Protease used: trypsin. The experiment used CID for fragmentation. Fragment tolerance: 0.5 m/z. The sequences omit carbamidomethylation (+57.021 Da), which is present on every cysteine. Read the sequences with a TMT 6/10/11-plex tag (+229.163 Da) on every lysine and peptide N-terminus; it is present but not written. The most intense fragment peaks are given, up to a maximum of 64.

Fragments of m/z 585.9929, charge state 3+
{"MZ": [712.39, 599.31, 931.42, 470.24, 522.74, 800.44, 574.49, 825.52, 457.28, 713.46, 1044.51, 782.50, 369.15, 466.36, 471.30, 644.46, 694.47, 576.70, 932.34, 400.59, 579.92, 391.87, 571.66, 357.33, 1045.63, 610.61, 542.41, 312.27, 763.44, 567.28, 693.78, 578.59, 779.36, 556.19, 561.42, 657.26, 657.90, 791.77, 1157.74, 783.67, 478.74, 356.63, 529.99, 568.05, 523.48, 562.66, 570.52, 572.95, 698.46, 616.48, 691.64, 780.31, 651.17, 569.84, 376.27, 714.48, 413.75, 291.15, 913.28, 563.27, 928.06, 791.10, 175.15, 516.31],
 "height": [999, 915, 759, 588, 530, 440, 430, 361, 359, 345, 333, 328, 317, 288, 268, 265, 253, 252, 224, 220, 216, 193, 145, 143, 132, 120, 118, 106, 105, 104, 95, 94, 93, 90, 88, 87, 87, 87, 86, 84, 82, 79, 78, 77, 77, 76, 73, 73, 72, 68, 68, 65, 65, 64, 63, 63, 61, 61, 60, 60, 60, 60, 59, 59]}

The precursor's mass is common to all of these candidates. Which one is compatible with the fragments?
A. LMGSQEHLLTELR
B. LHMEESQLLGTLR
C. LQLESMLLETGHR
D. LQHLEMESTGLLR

Which one? C, LQLESMLLETGHR. The matched b and y ions number 4 for A, 8 for B, 16 for C and 6 for D.

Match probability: 99%
Fragment assignments:
  175.15 y1+
  312.27 y2+
  369.15 y3+
  470.24 y4+
  599.31 y5+
  712.39 y6+
  356.63 y6++
  825.52 y7+
  478.74 y8++
  800.44 b5+
  931.42 b6+
  466.36 b6++
  1044.51 b7+
  1157.74 b8+
  694.47 b10++
  791.77 b12++
  698.46 y12-H2O++
  567.28 b3-NH3+
  457.28 b6-H2O++
  570.52 b8-H2O++
  522.74 b7++ or y9++
  782.50 b5-H2O+ or b12-H2O++
  932.34 b6+ iso1
  1045.63 b7+ iso1